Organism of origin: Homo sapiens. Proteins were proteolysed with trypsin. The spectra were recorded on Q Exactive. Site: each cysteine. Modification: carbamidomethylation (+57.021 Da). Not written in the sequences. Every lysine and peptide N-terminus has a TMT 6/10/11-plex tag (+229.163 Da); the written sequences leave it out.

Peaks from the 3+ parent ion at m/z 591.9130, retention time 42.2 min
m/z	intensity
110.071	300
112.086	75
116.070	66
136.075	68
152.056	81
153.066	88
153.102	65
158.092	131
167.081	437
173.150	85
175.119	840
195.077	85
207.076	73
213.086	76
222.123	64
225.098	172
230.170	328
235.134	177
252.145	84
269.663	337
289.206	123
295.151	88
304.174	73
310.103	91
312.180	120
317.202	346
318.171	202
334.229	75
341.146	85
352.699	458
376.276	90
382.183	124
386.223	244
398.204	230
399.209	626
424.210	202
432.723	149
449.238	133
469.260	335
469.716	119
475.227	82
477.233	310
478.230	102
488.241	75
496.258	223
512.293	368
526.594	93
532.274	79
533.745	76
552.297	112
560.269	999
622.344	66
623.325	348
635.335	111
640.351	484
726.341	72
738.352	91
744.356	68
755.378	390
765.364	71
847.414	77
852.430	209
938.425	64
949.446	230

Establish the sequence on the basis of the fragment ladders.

Taking the precursor at m/z 591.9130 with its charge of 3+, we get a neutral mass of 1772.717 Da.

y series (read from the C-terminus; start 19.018, water plus a proton):
y1 175.119: +156.101 = R
y2 312.180: +137.061 = H
y3 399.209: +87.029 = S
y4 512.293: +113.084 = L/I
y5 640.351: +128.058 = Q
y6 755.378: +115.027 = D
y7 852.430: +97.052 = P
How far from the last y ion to MH+? 921.29 = an open gap

Here is the b series, read from the N-terminus and starting from a proton (1.007):
b1 317.202: +316.195 = S with the terminal +229.16
b2 477.233: +160.031 = C(+57.02)

From b 477.233, y 852.430 and the neutral mass: 445.07 = an open gap

So far the sequence reads SC(445.07 Da)PDQLSHR, with masses in place of the unread parts. Read L as L or I.

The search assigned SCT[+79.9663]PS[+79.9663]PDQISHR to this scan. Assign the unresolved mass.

The gap of 445.07 is T[+79.9663]PS[+79.9663], calculated 445.065.
Total: 1772.716 Da calculated, 1772.717 Da from the precursor.

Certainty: 99%
Matched peaks:
- 110.071: imm. H
- 112.086: imm. R-NH3
- 158.092: y1-NH3
- 175.119: y1
- 213.086: int PD
- 225.098: int SH
- 230.170: cleaved tag
- 289.206: a1
- 295.151: y2-NH3
- 312.180: y2
- 317.202: b1
- 341.146: int PDQ
- 382.183: y3-NH3
- 399.209: y3
- 449.238: a2
- 477.233: b2
- 512.293: y4
- 560.269: b3-H3PO4
- 622.344: y5-H2O
- 623.325: y5-NH3
- 640.351: y5
- 738.352: y6-NH3
- 755.378: y6
- 852.430: y7